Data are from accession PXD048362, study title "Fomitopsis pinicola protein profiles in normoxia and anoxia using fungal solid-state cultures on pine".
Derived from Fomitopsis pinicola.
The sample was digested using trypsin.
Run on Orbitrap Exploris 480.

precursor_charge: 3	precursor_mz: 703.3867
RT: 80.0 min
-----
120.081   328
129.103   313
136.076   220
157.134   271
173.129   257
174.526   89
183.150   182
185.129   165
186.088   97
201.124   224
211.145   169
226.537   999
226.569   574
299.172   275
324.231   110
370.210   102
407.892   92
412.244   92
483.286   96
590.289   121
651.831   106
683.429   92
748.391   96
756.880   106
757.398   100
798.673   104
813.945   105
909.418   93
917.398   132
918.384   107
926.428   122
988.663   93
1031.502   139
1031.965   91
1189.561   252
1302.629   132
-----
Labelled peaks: 1031.50 -> y9 | 1189.56 -> y11 | 1302.63 -> y12 | 651.83 -> y12 2+ | 756.88 -> y14 2+ | 185.13 -> b2 | 299.17 -> b3 | 370.21 -> b4 | 483.29 -> b5 | 129.10 -> y1-H2O | 748.39 -> y14-NH3 2+ | 157.13 -> a2 | 324.23 -> ILP internal | 136.08 -> imm(Y)
What it could be: {"ALNAILPLISAGQAYEAHQK": 0.90}
Modified residues: none | Calculated monoisotopic mass: 2107.1426 Da | Mass error: -2.0 ppm | Explained intensity: 36% | Bond coverage: 8 of 19 | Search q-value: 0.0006 | Source protein: Cytoplasmic protein (FOMPIDRAFT_1044932, S8EN56) | Location: 12-31 | Observed mass: 2107.138 Da